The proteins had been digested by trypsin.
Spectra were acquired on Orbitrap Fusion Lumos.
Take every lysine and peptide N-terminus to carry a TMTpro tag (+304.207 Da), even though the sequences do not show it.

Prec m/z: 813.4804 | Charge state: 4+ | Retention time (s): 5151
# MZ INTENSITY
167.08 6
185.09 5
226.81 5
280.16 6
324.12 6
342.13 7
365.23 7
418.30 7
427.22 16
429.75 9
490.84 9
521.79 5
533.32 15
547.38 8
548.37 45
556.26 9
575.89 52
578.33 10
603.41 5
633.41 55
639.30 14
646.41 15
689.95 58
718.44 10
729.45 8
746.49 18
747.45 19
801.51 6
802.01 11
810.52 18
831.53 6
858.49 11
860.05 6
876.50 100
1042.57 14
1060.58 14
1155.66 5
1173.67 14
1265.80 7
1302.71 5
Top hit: IDITEPSIEETVQIIN[+0.9840]GLKPK, near certain, 99%
Mods: deamidation on N16 | Formula: C128[13C]21H251N27[15N]6O45 | Intensity explained: 87% | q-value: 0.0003 | Observed mass: 3249.892 Da
Fragment ions: 167.08 (internal PS-H2O) | 185.09 (internal PS) | 418.30 (b1) | 427.22 (internal EPSI) | 490.84 (y3 2+) | 533.32 (b2) | 547.38 (y4 2+) | 548.37 (y2) | 556.26 (internal PSIEE) | 575.89 (y5 2+) | 603.41 (internal GLK) | 633.41 (y6 2+) | 646.41 (b3) | 689.95 (y7 2+) | 718.44 (internal N[+0.9840]GLK) | 729.45 (b4-H2O) | 746.49 (y8 2+) | 747.45 (b4) | 802.01 (y9-NH3 2+) | 810.52 (y9 2+) | 858.49 (b5-H2O) | 860.05 (y10 2+) | 876.50 (b5) | 1042.57 (b7-H2O) | 1060.58 (b7) | 1155.66 (b8-H2O) | 1173.67 (b8) | 1265.80 (y6) | 1302.71 (b9)